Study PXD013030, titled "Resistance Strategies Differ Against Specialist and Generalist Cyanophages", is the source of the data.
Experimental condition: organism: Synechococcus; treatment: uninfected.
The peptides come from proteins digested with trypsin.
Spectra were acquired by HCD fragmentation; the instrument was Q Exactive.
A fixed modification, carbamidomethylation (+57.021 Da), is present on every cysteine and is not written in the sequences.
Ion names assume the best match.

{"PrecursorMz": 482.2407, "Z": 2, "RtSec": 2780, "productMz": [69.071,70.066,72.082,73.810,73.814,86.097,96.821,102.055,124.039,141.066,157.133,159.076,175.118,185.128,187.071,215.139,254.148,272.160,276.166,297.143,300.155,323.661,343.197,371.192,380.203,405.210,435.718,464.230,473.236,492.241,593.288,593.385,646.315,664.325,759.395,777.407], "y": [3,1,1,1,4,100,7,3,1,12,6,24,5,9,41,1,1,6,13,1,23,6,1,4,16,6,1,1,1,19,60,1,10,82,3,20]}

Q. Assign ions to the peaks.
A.
- 175.118: y1
- 276.166: y2
- 405.210: y3
- 492.241: y4
- 593.288: y5
- 664.325: y6
- 777.407: y7
- 187.071: b2
- 300.155: b3
- 371.192: b4
- 646.315: y6-H2O
- 323.661: y6-H2O^2+
- 759.395: y7-H2O
- 380.203: y7-H2O^2+
- 159.076: a2
- 272.160: a3
- 343.197: a4
- 473.236: p-H2O^2+
- 157.133: internal IA-CO
- 185.128: internal IA
- 86.097: immonium L/I
- 102.055: immonium E

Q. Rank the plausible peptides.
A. GEIATSETR
Conf.: 99%

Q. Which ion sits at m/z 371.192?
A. Identity of m/z 371.192: b4 - the first 4 residues (GEIA), charge 1+.

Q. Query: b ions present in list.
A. b2, b3 and b4.

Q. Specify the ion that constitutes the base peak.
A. m/z 86.097 is labelled immonium L/I, which refers to the immonium ion of leucine or isoleucine.

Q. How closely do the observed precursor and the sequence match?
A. The calculated m/z equals 482.2407; accordingly, the error equals 0.0 ppm.